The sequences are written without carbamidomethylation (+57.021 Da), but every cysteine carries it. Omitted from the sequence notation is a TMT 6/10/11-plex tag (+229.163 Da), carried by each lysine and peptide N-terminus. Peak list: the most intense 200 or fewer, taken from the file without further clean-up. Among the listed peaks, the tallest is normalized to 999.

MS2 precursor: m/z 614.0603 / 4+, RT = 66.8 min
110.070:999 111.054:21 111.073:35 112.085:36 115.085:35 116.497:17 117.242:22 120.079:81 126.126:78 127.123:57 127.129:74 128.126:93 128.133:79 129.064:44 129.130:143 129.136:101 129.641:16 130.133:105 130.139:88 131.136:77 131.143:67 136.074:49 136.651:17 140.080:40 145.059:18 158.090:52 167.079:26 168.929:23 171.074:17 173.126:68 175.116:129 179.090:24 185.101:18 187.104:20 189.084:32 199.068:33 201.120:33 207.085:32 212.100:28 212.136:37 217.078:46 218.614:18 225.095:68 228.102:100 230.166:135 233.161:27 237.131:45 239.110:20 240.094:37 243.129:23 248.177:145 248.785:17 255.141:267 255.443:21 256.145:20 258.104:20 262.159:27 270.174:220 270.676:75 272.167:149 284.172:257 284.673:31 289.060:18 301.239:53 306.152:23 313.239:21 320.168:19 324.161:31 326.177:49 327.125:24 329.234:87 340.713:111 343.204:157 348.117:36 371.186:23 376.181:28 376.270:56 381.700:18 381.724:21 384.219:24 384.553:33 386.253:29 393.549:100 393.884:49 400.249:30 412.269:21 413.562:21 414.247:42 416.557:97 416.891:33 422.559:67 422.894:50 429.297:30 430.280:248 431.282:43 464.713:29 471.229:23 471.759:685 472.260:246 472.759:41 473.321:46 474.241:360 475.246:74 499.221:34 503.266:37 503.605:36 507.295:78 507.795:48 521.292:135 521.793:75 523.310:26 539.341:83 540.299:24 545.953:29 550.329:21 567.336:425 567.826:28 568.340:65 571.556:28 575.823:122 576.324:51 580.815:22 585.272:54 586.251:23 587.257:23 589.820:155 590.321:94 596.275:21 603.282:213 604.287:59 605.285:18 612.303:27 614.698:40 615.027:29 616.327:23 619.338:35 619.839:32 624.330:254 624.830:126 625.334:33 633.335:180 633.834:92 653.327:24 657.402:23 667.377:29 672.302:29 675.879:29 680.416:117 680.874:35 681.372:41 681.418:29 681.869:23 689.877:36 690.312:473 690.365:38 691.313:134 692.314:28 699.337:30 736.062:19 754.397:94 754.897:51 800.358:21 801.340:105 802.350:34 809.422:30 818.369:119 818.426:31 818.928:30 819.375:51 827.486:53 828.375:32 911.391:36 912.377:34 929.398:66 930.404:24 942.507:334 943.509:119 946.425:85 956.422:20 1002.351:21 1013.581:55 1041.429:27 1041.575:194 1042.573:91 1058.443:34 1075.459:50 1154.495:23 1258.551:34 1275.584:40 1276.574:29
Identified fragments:
* 175.116 = y1 +R
* 272.167 = y2 +P
* 343.204 = y3 +A
* 474.241 = y4 +M
* 603.282 = y5 +E
* 690.312 = y6 +S
* 818.369 = y7 +Q
* 946.425 = y8 +Q
* 1075.459 = y9 +E
* 1275.584 = y11 +SL
* 329.234 = b1 +V
* 430.280 = b2 +T
* 567.336 = b3 +H
* 284.172 = b3^2
* 680.416 = b4 +L
* 340.713 = b4^2
* 827.486 = b5 +F
* 414.247 = b5^2
* 942.507 = b6 +D
* 471.759 = b6^2
* 1041.575 = b7 +V
* 521.292 = b7^2
* 589.820 = b8^2 +H
* 393.549 = b8^3
* 633.335 = b9^2 +S
* 422.559 = b9^3
* 689.877 = b10^2 +L
* 754.397 = b11^2 +E
* 503.266 = b11^3
* 818.426 = b12^2 +Q
* 545.953 = b12^3
* 158.090 = y1-NH3
* 255.141 = y2-NH3
* 326.177 = y3-NH3
* 585.272 = y5-H2O
* 586.251 = y5-NH3
* 672.302 = y6-H2O
* 800.358 = y7-H2O
* 801.340 = y7-NH3
* 929.398 = y8-NH3
* 464.713 = y8-H2O^2
* 1058.443 = y9-NH3
* 1258.551 = y11-NH3
* 412.269 = b2-H2O
* 580.815 = b8-H2O^2
* 624.330 = b9-H2O^2
* 680.874 = b10-H2O^2
* 809.422 = b12-H2O^2
* 301.239 = a1
* 539.341 = a3
* 1013.581 = a7
* 173.126 = int. SL-CO
* 189.084 = int. SE-CO
* 199.068 = int. SE-H2O
* 201.120 = int. SL
* 207.085 = int. HS-H2O
* 217.078 = int. SE
* 225.095 = int. HS
* 237.131 = int. VH
* 239.110 = int. TH
* 240.094 = int. EQ-H2O
* 243.129 = int. LE
* 258.104 = int. EQ
* 306.152 = int. VHS-H2O
* 324.161 = int. VHS
* 348.117 = int. SEM
* 371.186 = int. LEQ
* 376.181 = int. LFD
* 475.246 = int. LFDV
* 499.221 = int. FDVH
* 110.070 = immonium H
* 112.085 = immonium R-NH3
* 120.079 = immonium F
* 230.166 = cleaved tag
* 126.126 = reporter ion
* 127.123 = reporter ion
* 127.129 = reporter ion
* 128.126 = reporter ion
* 128.133 = reporter ion
* 129.130 = reporter ion
* 129.136 = reporter ion
* 130.133 = reporter ion
* 130.139 = reporter ion
* 131.136 = reporter ion
* 131.143 = reporter ion
* 111.073 = immonium H+i
* 256.145 = y2-NH3+i
* 284.673 = b3^2+i
* 393.884 = b8^3+i
* 422.894 = b9^3+i
* 431.282 = b2+i
* 472.260 = b6^2+i
* 472.759 = b6^2+2i
* 503.605 = b11^3+i
* 521.793 = b7^2+i
* 568.340 = b3+i
* 590.321 = b8^2+i
* 604.287 = y5+i
* 605.285 = y5+2i
* 624.830 = b9-H2O^2+i
* 625.334 = b9-H2O^2+2i
* 633.834 = b9^2+i
* 681.372 = b10-H2O^2+i
* 681.418 = b4+i
* 681.869 = b10-H2O^2+2i
* 691.313 = y6+i
* 692.314 = y6+2i
* 754.897 = b11^2+i
* 802.350 = y7-NH3+i
* 818.928 = b12^2+i
* 819.375 = y7+i
* 930.404 = y8-NH3+i
* 943.509 = b6+i
* 1042.573 = b7+i
Best hit: VTHLFDVHSLEQQSEMAPR
Assignment confidence: very high, 99%
Formula: C104[13C]4H170N29[15N]O33S
Calculated monoisotopic mass: 2452.2372 Da
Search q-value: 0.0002
Protein match: Ubiquitin carboxyl-terminal hydrolase 30 (Usp30, Q3UN04)
Residues: 183-201
Organism: Mus musculus

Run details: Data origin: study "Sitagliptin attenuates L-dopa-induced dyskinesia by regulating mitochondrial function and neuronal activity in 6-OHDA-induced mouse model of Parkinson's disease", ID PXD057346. Source species: Mus musculus. Proteins were subjected to digestion with trypsin. The instrument was Orbitrap Exploris 240, and the fragmentation method was HCD.